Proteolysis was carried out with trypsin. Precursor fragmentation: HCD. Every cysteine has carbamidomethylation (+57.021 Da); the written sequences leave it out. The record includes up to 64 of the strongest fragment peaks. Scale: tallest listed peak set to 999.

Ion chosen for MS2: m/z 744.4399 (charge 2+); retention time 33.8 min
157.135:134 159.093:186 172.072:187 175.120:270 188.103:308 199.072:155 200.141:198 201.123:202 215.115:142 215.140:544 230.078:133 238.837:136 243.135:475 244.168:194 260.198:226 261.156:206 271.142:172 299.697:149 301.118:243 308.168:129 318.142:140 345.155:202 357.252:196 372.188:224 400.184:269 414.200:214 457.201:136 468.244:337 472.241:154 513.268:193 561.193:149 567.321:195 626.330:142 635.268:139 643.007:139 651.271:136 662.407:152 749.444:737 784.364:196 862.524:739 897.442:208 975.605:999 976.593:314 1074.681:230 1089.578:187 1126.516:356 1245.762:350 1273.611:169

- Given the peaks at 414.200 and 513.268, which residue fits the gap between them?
  Delta = 99.068; match: valine (V) (residue mass 99.068).

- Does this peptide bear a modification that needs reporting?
  None to report.

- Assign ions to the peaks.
  260.198 = y2 +IK, 662.407 = y6, 749.444 = y7 +S, 862.524 = y8 +I, 975.605 = y9 +L, 1074.681 = y10 +V, 1245.762 = y12 +GN, 243.135 = b2 +IE, 414.200 = b4 +GN, 513.268 = b5 +V, 215.140 = a2, 172.072 = int GN, 201.123 = int IS, 271.142 = int GNV, 301.118 = int EGN, 400.184 = int EGNV

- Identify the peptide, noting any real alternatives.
  1) IEGNVLISSTTIIK (confidence 0.99)

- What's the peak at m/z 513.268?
  m/z 513.268: b5, the first 5 residues (IEGNV), charge 1+.

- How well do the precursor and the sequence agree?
  The computed m/z is 744.4376; the error is therefore +3.1 ppm.